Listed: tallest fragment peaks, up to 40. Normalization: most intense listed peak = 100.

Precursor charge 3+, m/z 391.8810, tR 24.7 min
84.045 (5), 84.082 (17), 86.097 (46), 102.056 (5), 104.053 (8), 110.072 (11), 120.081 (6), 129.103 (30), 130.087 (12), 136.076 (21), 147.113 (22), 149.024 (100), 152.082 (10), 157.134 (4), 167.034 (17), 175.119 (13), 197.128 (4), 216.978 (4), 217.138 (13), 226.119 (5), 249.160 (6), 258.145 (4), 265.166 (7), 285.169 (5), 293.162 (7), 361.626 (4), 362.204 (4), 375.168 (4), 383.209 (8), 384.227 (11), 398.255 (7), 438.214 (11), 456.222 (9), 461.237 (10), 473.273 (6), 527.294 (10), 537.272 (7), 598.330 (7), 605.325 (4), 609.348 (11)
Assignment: (+42.01)-HIYIDKNTK, probability 80%; else other, probability 20%
Neutral mass: 1172.621 Da
Annotation: imm(K-NH3) = 84.082, imm(L/I) = 86.097, imm(H) = 110.072, y1-H2O = 129.103, y1-NH3 = 130.087, imm(Y) = 136.076, y1 = 147.113, a1 = 152.082, a2 = 265.166, b2 = 293.162, y3 = 362.204, b3-H2O = 438.214, b3 = 456.222, y4-NH3 = 473.273, y5 = 605.325

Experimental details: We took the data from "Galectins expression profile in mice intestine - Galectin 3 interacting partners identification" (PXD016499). Derived from Mus musculus. Experimental condition: strain: C57BL/6; material: jejunum enterocytes. Protease: trypsin. Fragmented by HCD.